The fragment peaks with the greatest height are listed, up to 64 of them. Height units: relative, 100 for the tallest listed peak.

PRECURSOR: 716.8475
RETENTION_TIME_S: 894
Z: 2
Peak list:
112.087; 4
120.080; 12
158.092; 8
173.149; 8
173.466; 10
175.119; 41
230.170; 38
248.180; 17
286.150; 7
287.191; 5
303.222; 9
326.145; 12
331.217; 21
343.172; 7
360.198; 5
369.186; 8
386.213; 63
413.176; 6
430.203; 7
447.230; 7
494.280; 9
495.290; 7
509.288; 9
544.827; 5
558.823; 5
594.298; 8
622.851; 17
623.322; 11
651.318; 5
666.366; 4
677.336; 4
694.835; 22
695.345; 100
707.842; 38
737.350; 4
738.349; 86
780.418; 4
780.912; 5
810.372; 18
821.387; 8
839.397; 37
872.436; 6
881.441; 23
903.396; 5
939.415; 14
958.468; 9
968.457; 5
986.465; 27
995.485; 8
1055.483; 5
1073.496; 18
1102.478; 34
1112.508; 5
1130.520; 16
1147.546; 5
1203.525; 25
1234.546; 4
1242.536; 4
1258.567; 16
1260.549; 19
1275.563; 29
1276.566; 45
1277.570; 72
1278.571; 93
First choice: [TMT6plex]-TYEDTFSGQR
Reliability: very high
PTMs: a TMT 6/10/11-plex tag on the N-terminus; Formula: C59[13C]4H94N15[15N]O22; Theoretical neutral mass: 1431.6833 Da; Precursor mass error: -2.0 ppm; Matched intensity: 53%; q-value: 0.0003; Protein match: 60S ribosomal protein L24-like protein (CTHT_0014380, G0S1P9); Precursor neutral mass: 1431.680 Da; Order taken from the database: none
What each peak is: [(175.119, "y1"), (360.198, "y3"), (447.230, "y4"), (594.298, "y5"), (695.345, "y6"), (810.372, "y7"), (939.415, "y8"), (1102.478, "y9"), (331.217, "b1"), (494.280, "b2"), (623.322, "b3"), (738.349, "b4"), (839.397, "b5"), (986.465, "b6"), (1073.496, "b7"), (1130.520, "b8"), (1258.567, "b9"), (158.092, "y1-17"), (286.150, "y2-17"), (343.172, "y3-17"), (430.203, "y4-17"), (677.336, "y6-18"), (821.387, "b5-18"), (968.457, "b6-18"), (1055.483, "b7-18"), (1112.508, "b8-18"), (303.222, "a1"), (958.468, "a6"), (707.842, "precursor-18^2"), (112.087, "imm R-17"), (120.080, "imm F"), (230.170, "tag ion")]

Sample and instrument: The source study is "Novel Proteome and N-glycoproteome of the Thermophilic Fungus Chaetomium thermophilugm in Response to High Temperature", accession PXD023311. Species of origin: Thermochaetoides thermophila. Conditions of this sample: strain: CGMCC 3.17990; material: mycelium; medium: CCM medium; time: 3 days growth; temperature: 30, 50 and 55 °C mixed in one TMT set; fraction: 8. The sample was digested using trypsin. Mass spectrometer Q Exactive Plus, fragmentation HCD.